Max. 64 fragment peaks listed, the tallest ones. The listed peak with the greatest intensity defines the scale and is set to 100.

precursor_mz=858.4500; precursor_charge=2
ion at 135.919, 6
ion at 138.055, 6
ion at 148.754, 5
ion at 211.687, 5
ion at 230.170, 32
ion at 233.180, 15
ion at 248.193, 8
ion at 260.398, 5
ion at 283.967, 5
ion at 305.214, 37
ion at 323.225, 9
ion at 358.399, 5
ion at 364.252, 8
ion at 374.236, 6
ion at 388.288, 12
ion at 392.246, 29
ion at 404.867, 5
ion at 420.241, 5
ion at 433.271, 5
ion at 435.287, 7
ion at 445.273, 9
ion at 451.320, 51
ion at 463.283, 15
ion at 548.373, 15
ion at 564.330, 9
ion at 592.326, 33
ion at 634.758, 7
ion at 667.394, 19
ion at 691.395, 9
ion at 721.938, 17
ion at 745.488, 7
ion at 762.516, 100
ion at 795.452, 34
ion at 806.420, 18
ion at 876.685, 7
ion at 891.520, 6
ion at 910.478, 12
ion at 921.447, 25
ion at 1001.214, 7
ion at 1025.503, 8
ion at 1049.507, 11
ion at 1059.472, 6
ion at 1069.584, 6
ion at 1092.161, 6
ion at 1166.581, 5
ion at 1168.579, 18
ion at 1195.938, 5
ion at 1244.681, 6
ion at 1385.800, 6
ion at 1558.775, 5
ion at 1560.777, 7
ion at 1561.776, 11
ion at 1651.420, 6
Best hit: [TMTpro]-SAEVDDGASEK[TMTpro]
Confidence: high, 99%
Mods: a TMTpro tag on the N-terminus and a TMTpro tag on K11
Elemental formula: C59[13C]14H120N14[15N]4O28
Monoisotopic mass: 1714.8871 Da
Error: -0.9 ppm
Backbone bonds with an ion: 8 of 10
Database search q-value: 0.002
Observed mass: 1714.885 Da
Residues whose order the peaks leave open: G7-A8, S9-E10
Interpreted peaks:
- 451.32: y1
- 667.39: y3
- 795.45: y5
- 910.48: y6
- 1025.50: y7
- 392.25: b1
- 463.28: b2
- 592.33: b3
- 691.40: b4
- 806.42: b5
- 921.45: b6
- 1049.51: b8
- 445.27: b2-H2O
- 364.25: a1
- 435.29: a2
- 564.33: a3
- 305.21: cleaved tag

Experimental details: The analysed material came from Rattus norvegicus. The sample: material: whole brain. The proteins were cleaved with trypsin. Fragmentation: HCD; instrument: Orbitrap Fusion.